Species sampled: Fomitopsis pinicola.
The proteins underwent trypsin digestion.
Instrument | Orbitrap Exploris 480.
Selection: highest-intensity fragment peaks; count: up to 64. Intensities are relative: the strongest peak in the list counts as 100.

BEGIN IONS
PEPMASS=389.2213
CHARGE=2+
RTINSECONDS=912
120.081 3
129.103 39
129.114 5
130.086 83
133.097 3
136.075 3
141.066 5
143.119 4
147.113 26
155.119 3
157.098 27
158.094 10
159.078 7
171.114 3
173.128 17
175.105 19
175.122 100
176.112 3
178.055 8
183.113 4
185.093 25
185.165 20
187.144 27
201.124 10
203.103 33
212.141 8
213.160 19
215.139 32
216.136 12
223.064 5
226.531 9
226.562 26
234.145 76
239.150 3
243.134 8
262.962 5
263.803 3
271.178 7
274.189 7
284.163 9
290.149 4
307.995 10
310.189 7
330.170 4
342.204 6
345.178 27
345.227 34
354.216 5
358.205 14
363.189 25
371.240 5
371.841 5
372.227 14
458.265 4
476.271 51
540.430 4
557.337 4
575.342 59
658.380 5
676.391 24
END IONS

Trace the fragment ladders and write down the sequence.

The 2+ precursor ion, m/z 389.2213, has neutral mass 776.428 Da.

The y ladder begins at 19.018 (water plus a proton) and is read from the C-terminus:
y1 147.113: +128.095 = K
y2 234.145: +87.032 = S
y3 363.189: +129.044 = E
y4 476.271: +113.082 = L/I
y5 575.342: +99.071 = V
y6 676.391: +101.049 = T
Remaining mass between the last y ion and MH+: 101.04 = T

matched_peptide = TTVLESK; calculated_mass = 776.428 Da. The ladders do not distinguish L from I.

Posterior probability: 99%
Peak labels:
129.103  y1-18
130.086  y1-17
147.113  y1
173.128  TV-28 internal
183.113  TV-18 internal
185.093  b2-18
185.165  VL-28 internal
201.124  TV internal
203.103  b2
213.160  VL internal
215.139  LE-28 internal
216.136  y2-18
234.145  y2
243.134  LE internal
284.163  b3-18
330.170  LES internal
342.204  VLE internal
345.178  y3-18
363.189  y3
458.265  y4-18
476.271  y4
557.337  y5-18
575.342  y5
658.380  y6-18
676.391  y6